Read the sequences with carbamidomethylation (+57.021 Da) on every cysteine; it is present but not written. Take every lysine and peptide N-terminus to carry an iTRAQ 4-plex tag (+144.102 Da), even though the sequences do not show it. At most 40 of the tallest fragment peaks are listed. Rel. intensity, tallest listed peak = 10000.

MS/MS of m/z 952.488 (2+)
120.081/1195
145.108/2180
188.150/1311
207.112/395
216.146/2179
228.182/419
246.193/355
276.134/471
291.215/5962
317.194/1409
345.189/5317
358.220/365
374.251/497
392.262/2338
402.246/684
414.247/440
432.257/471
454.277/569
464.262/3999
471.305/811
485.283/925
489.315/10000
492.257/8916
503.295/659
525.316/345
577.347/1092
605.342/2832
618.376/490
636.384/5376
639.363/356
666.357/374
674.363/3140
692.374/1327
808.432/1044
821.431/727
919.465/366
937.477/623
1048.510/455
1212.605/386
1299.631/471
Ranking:
#1 AEFLSFQEGDFPTK | secure
Mods: only the fixed ones | Formula: C83[13C]6H130N18[15N]2O26 | Theoretical neutral mass: 1902.9607 Da | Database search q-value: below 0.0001 | From protein: Acrosin-binding protein (Acrbp, Q3V140) | Observed mass: 1902.961 Da
Ion assignments:
120.081,immonium F
145.108,tag ion
188.150,a1
216.146,b1
276.134,FQ internal
291.215,y1
317.194,a2
345.189,b2
374.251,y2-H2O
392.262,y2
464.262,a3
471.305,y3-H2O
489.315,y3
492.257,b3
577.347,a4
605.342,b4
618.376,y4-H2O
636.384,y4
674.363,b5-H2O
692.374,b5
808.432,y6
821.431,b6-H2O
919.465,y7-H2O
937.477,y7
1048.510,y8-NH3
1212.605,y9
1299.631,y10

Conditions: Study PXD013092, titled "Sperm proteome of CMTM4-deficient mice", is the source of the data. The sample was obtained from Mus musculus. The peptides come from proteins digested with trypsin. Mass spectrometer used: Q Exactive.